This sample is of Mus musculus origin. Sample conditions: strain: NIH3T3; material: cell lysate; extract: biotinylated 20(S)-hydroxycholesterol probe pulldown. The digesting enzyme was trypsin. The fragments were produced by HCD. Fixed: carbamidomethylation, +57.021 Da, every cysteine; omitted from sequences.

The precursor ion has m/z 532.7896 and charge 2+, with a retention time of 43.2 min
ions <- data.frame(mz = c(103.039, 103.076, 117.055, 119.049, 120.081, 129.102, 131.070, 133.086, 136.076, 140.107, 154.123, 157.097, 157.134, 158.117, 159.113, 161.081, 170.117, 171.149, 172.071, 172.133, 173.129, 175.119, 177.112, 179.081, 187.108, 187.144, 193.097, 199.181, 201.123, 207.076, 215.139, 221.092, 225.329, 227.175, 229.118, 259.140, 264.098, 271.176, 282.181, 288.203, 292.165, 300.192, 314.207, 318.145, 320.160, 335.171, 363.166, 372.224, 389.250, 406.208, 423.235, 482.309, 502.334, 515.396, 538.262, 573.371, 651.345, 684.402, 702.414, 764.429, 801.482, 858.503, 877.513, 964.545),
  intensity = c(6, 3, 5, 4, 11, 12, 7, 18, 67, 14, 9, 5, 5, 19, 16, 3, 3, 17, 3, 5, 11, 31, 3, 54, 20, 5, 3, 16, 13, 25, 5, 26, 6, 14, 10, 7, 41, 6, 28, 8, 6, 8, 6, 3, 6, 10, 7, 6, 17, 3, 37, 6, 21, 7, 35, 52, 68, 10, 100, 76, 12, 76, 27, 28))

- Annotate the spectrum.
  702.414 y6 | 858.503 y8 | 136.076 Imm-Y | 179.081 a1 | 573.371 y5 | 264.098 b2 | 175.119 y1 | 207.076 b1 | 502.334 y4 | 389.250 y3 | 201.123 int VE-CO | 129.102 int GV-CO | 801.482 y7 | 229.118 int VE | 335.171 a3 | 684.402 y6-H2O | 288.203 y2 | 363.166 b3 | 372.224 y3-NH3 | 271.176 y2-NH3 | 157.097 int GV | 187.144 int LT-CO | 215.139 int LT

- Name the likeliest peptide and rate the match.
  (+43.01)-YGVEALTLR
Probability: 0.90